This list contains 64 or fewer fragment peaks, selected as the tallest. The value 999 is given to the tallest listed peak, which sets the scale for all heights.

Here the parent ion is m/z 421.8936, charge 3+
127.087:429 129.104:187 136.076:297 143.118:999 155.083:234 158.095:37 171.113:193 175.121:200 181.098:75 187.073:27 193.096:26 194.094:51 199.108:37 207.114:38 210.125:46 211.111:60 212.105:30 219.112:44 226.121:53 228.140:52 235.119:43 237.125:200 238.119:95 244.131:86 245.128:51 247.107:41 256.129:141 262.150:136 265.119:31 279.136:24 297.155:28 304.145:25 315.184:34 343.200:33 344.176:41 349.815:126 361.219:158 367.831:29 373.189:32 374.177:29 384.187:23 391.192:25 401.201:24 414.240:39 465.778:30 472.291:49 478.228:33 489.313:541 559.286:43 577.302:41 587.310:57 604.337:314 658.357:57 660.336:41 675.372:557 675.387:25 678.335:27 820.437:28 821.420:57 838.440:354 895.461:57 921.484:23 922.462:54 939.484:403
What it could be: {"GIGPTYADKVSR": 0.99}
Modified residues: none; Explained intensity: 82%; Bond coverage: 9 of 11; Species: Corynebacterium glutamicum; Precursor neutral mass: 1262.659 Da; Stretches of unproven order: G1-I2, G3-P4
Interpreted peaks: a2 143.118, y6 675.372, y4 489.313, GP-CO internal 127.087, y8 939.484, y7 838.440, y5 604.337, immonium Y 136.076, GP internal 155.083, TY-CO internal 237.125, y1 175.121, b2 171.113, y3 361.219, GPT internal 256.129, y2 262.150, GPT-H2O internal 238.119, DK internal 244.131, PT-H2O internal 181.098, y6-NH3 658.357, y5-NH3 587.310, y7-NH3 821.420, y8-NH3 922.462, y2-NH3 245.128, y4-NH3 472.291, b3-H2O 210.125, TY-H2O internal 247.107, b7 660.336, y1-NH3 158.095, PT internal 199.108, YADK internal 478.228, TY internal 265.119, y7-H2O 820.437, AD internal 187.073, y8-H2O 921.484

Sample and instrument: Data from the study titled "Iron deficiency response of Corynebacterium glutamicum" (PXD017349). The sample derives from Corynebacterium glutamicum ATCC 13032. Experimental condition: strain: ATCC 13032; genotype: wild type; material: cells; medium: glucose minimal medium; time: late exponential phase; treatment: regular iron; dose: 36 µM iron. Digestion enzyme: trypsin. Acquisition instrument: TripleTOF 6600.